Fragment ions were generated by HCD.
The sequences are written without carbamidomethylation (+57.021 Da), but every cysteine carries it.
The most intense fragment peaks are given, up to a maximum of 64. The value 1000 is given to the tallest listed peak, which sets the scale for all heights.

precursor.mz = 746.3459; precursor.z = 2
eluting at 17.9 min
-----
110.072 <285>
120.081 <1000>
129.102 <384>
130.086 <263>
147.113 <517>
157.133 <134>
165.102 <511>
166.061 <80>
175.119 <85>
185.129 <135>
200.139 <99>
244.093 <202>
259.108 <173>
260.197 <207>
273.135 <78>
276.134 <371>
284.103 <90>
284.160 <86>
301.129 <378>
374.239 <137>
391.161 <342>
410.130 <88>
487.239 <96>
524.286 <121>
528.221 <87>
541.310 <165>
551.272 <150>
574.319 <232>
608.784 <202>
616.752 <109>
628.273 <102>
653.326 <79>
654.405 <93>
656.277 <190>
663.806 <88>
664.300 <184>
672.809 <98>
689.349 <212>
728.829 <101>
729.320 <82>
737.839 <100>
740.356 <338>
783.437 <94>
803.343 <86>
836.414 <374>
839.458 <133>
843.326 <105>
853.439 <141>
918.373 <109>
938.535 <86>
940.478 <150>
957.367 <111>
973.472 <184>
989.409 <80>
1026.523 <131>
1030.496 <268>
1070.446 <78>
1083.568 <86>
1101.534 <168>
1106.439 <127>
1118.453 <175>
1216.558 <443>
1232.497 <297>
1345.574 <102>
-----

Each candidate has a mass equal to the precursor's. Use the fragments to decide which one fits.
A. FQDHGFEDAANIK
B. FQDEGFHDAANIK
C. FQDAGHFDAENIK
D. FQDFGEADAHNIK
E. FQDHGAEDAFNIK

Candidate C. Matched b and y ions: 15 for A, 14 for B, 24 for C, 14 for D and 17 for E.

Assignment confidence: 0.99
Fragment annotation: 147.113 [y1]; 260.197 [y2]; 374.239 [y3]; 574.319 [y5]; 689.349 [y6]; 836.414 [y7]; 973.472 [y8]; 487.239 [y8^2+]; 1030.496 [y9]; 1101.534 [y10]; 551.272 [y10^2+]; 1216.558 [y11]; 608.784 [y11^2+]; 672.809 [y12^2+]; 276.134 [b2]; 391.161 [b3]; 656.277 [b6]; 803.343 [b7]; 918.373 [b8]; 989.409 [b9]; 1118.453 [b10]; 1232.497 [b11]; 616.752 [b11^2+]; 1345.574 [b12]; 129.102 [y1-H2O]; 130.086 [y1-NH3]; 663.806 [y12-H2O^2+]; 259.108 [b2-NH3]; 737.839 [p-NH3^2+]; 244.093 [int. QD]; 110.072 [imm H]; 120.081 [imm F]